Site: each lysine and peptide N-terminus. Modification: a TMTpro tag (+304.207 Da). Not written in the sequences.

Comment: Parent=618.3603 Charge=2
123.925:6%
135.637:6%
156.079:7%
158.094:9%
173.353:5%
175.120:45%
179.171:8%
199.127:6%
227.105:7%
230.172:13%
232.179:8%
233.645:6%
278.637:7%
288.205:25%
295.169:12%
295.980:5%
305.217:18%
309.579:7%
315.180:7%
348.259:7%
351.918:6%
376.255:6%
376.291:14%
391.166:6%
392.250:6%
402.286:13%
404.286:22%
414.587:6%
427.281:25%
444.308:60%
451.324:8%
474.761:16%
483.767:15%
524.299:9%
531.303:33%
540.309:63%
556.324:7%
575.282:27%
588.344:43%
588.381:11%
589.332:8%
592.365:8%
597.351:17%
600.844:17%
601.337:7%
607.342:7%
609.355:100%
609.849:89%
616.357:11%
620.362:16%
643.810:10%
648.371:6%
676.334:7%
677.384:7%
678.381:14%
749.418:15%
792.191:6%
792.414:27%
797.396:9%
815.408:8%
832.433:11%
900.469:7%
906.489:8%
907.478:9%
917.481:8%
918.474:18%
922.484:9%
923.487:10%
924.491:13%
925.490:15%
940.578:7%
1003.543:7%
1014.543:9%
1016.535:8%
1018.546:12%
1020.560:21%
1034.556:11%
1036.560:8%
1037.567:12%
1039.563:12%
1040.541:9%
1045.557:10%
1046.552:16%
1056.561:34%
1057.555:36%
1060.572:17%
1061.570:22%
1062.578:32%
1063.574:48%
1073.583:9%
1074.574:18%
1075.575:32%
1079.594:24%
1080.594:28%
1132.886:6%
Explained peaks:
  158.094 y1-NH3
  175.120 y1
  288.205 y2
  305.217 tag ion
  376.291 a1
  404.286 b1
  427.281 y3-NH3
  444.308 y3
  474.761 b6^2+
  531.303 b7^2+
  592.365 a3
  609.355 precursor-H2O^2+
  609.849 precursor-NH3^2+
  616.357 y5
  620.362 b3
  677.384 b4
  792.414 b5
  815.408 y7-NH3
  832.433 y7
Interpretation: VSEGDRLR (very strong, 99%)
Elemental formula: C45[13C]7H91N15[15N]2O17 | Explained intensity: 35% | Bonds covered: 6 of 7 | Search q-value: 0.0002 | Species: Mus musculus | Neutral mass: 1234.706 Da | Residues the ladder does not order: S2-E3

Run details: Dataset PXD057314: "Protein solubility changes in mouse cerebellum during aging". Sample source (organism): Mus musculus. The study examines how protein solubility in mouse cerebellum changes with age, profiling soluble and insoluble (insolubilome) tissue fractions. Samples were pooled in one 18-plex TMT set, and each run is one basic pH reverse phase fraction of that pooled mix. Experimental condition: run type: fraction series; material: cerebellum; fraction: 42. Digestion protease: trypsin. Spectra were recorded on Orbitrap Exploris 480 using HCD fragmentation.